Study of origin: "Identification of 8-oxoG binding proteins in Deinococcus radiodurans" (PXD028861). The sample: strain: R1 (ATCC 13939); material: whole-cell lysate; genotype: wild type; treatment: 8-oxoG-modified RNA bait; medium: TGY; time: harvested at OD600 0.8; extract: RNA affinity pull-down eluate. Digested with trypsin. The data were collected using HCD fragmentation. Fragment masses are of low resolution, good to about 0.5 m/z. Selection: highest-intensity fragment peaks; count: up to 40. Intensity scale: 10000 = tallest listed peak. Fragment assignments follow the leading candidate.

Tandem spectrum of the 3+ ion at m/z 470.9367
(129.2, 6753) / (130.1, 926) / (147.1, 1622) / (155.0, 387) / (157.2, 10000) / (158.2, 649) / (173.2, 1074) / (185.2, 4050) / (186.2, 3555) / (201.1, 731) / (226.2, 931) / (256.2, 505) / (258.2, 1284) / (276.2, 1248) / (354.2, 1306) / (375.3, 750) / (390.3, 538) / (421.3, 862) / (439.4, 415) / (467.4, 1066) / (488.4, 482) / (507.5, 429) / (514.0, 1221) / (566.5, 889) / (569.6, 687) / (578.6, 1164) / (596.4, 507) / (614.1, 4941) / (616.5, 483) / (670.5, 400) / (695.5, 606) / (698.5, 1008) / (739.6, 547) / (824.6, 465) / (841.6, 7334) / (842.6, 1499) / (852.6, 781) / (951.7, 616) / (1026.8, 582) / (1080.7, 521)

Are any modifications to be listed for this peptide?
The answer is no.

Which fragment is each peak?
147.1 -> y1, 276.2 -> y2, 375.3 -> y3, 488.4 -> y4, 616.5 -> y5, 841.6 -> y7, 421.3 -> y7^2+, 1026.8 -> y9, 514.0 -> y9^2+, 578.6 -> y10^2+, 614.1 -> y11^2+, 670.5 -> y12^2+, 185.2 -> b2, 256.2 -> b3, 129.2 -> y1-H2O, 258.2 -> y2-H2O, 951.7 -> y8-H2O, 569.6 -> y10-H2O^2+, 157.2 -> a2, 842.6 -> y7 M+1

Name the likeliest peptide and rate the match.
ALAEGKPQQIVEK (99%)

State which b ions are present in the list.
b2 and b3.

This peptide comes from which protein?
Elongation factor Ts (tsf, Q9RU80), residues 205 to 217.

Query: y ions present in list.
y1, y2, y3, y4, y5, y7, y9, y10, y11 and y12.